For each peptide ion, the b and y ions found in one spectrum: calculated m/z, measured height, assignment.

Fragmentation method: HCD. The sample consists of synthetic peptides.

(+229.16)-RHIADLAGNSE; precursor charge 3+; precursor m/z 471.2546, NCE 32
148.060		20 <y1>,
235.092		14 <y2>,
262.169		2 <b2^2>,
318.711		2 <b3^2>,
354.229		3 <b4^2>,
386.271		2 <b1>,
411.743		100 <b5^2>,
468.285		46 <b6^2>,
503.803		49 <b7^2>,
523.330		2 <b2>,
532.314		60 <b8^2>,
589.336		73 <b9^2>,
632.852		18 <b10^2>,
636.414		1 <b3>,
822.478		6 <b5>,
935.562		2 <b6>,
1006.600		1 <b7>,
1063.621		3 <b8>

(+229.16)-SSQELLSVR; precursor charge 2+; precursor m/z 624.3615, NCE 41
175.119		100 <y1>,
274.187		8 <y2>,
317.202		16 <b1>,
361.219		7 <y3>,
404.234		13 <b2>,
474.303		8 <y4>,
532.293		26 <b3>,
587.388		21 <y5>,
661.335		94 <b4>,
716.430		5 <y6>,
774.419		55 <b5>,
844.489		5 <y7>,
887.504		20 <b6>,
931.521		12 <y8>,
974.536		11 <b7>

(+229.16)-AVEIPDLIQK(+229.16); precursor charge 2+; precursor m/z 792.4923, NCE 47
301.207		64 <b1>,
376.276		22 <y1>,
400.276		47 <b2>,
504.334		19 <y2>,
529.318		100 <b3>,
617.418		7 <y3>,
642.402		16 <b4>,
730.502		7 <y4>,
845.529		1 <y5>,
854.482		10 <b6>,
942.582		6 <y6>,
967.566		2 <b7>

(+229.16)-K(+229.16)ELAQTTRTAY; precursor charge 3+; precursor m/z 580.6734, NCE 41
182.081		28 <y1>,
253.118		12 <y2>,
294.218		15 <b1^2>,
358.739		100 <b2^2>,
415.281		50 <b3^2>,
450.800		56 <b4^2>,
510.267		10 <y4>,
514.829		79 <b5^2>,
565.353		37 <b6^2>,
587.428		8 <b1>,
611.315		14 <y5>,
615.877		26 <b7^2>,
712.362		24 <y6>,
716.471		10 <b2>,
744.451		8 <b9^2>,
829.555		9 <b3>,
840.421		21 <y7>,
900.592		12 <b4>,
911.458		43 <y8>,
1024.542		31 <y9>,
1028.651		7 <b5>,
1153.585		25 <y10>

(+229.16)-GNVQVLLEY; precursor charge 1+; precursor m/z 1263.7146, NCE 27
287.192		1 <b1>,
401.235		5 <b2>,
500.303		17 <b3>,
628.362		44 <b4>,
727.430		75 <b5>,
840.514		91 <b6>,
953.598		91 <b7>,
1082.641		100 <b8>

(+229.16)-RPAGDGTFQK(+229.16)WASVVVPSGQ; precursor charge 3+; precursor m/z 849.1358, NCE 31
147.076		22 <y1>,
204.098		17 <y2>,
291.130		14 <y3>,
363.708		52 <b5^2>,
386.271		8 <b1>,
388.183		100 <y4>,
487.251		11 <y5>,
726.410		36 <b5>,
758.935		5 <b10^2>,
843.457		10 <y9>,
851.975		7 <b11^2>,
887.494		12 <b12^2>,
931.010		24 <b13^2>,
980.544		52 <b14^2>,
1030.078		97 <b15^2>,
1079.612		71 <b16^2>,
1171.655		3 <b18^2>,
1200.165		3 <b19^2>

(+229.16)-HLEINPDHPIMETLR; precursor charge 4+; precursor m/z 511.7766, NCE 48
175.119		20 <y1>,
184.118		6 <b1^2>,
240.660		3 <b2^2>,
288.203		4 <y2>,
305.182		10 <b3^2>,
361.724		2 <b4^2>,
367.229		100 <b1>,
389.251		11 <y3>,
418.745		1 <b5^2>,
430.239		1 <y7^2>,
480.313		27 <b2>,
498.768		1 <y8^2>,
518.293		7 <y4>,
609.356		35 <b3>,
649.334		21 <y5>,
722.440		4 <b4>,
762.418		12 <y6>,
836.483		4 <b5>,
859.471		34 <y7>,
996.530		5 <y8>,
1048.562		1 <b7>

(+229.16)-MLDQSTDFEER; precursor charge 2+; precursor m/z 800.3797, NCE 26
175.119		66 <y1>,
304.162		50 <y2>,
361.211		28 <b1>,
474.295		16 <b2>,
580.273		93 <y4>,
589.322		100 <b3>,
695.299		6 <y5>,
717.380		13 <b4>,
796.347		4 <y6>,
804.412		10 <b5>,
883.379		10 <y7>,
905.460		10 <b6>,
1011.438		68 <y8>,
1020.487		93 <b7>,
1126.465		15 <y9>,
1167.555		16 <b8>,
1239.549		29 <y10>,
1296.598		50 <b9>,
1425.641		34 <b10>

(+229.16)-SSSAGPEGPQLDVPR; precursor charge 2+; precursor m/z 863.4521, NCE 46
175.119		100 <y1>,
272.172		73 <y2>,
317.202		37 <b1>,
371.240		99 <y3>,
404.234		33 <b2>,
486.267		8 <y4>,
491.266		54 <b3>,
562.303		43 <b4>,
599.351		4 <y5>,
618.323		3 <y12^2>,
619.325		78 <b5>,
716.378		4 <b6>,
727.410		2 <y6>,
824.462		7 <y7>,
845.420		30 <b7>,
881.484		23 <y8>,
902.442		30 <b8>,
1010.527		2 <y9>,
1107.579		4 <y10>,
1127.553		3 <b10>,
1164.601		4 <y11>,
1235.638		2 <y12>,
1322.670		1 <y13>,
1355.664		1 <b12>